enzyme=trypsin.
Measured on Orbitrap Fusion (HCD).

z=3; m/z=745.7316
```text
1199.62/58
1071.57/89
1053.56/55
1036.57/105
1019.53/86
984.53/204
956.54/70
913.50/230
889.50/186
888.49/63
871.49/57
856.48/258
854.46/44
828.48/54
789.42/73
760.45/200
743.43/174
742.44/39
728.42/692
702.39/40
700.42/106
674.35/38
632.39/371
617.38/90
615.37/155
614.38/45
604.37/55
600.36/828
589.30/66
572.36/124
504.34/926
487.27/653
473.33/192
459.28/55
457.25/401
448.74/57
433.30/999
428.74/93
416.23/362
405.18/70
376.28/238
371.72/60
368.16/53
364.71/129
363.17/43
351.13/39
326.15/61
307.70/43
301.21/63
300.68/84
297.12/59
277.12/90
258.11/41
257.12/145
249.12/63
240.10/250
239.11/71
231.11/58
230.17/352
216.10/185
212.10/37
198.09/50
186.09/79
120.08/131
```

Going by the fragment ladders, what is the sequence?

The precursor has m/z 745.7316 and charge 3+, which gives a neutral mass of 2234.173 Da.

y ladder (C-terminus first), start = water + proton (19.018):
y1 376.28: +357.26 = K(+229.16)
y2 433.30: +57.02 = G
y3 504.34: +71.04 = A
y4 632.39: +128.05 = Q
y5 760.45: +128.06 = Q
y6 889.50: +129.05 = E
y7 1036.57: +147.07 = F
What remains between the final y ion and the whole peptide (MH+)? 1198.61 = an open gap

b series from the N-terminal end, starting value H+ (1.007):
b1 301.21: +300.20 = A with the terminal +229.16
b2 416.23: +115.02 = D
b3 487.27: +71.04 = A
b4 600.36: +113.09 = L/I
b5 728.42: +128.06 = Q
b6 856.48: +128.06 = Q
b7 913.50: +57.02 = G
b8 984.53: +71.03 = A
b9 1071.57: +87.04 = S
b10 1199.62: +128.05 = Q

Matched peptide: [+229.1629]-ADALQQGASQFEQQAGK[+229.1629]. Calculated mass: 2234.170 Da. Caveat: nothing in these steps tells L from I.

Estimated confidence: 99%
Identified fragments:
376.28 y1
433.30 y2
504.34 y3
632.39 y4
760.45 y5
889.50 y6
1036.57 y7
301.21 b1
416.23 b2
487.27 b3
600.36 b4
728.42 b5
856.48 b6
913.50 b7
984.53 b8
1071.57 b9
1199.62 b10
614.38 y4-H2O
615.37 y4-NH3
743.43 y5-NH3
871.49 y6-H2O
1019.53 y7-NH3
1053.56 b9-H2O
459.28 a3
572.36 a4
700.42 a5
828.48 a6
956.54 a8
186.09 internal QG
198.09 internal SQ-H2O
216.10 internal SQ
240.10 internal EQ-H2O
249.12 internal FE-CO
257.12 internal QQ
258.11 internal EQ
277.12 internal FE
363.17 internal SQF
405.18 internal QFE
120.08 imm F
230.17 whole tag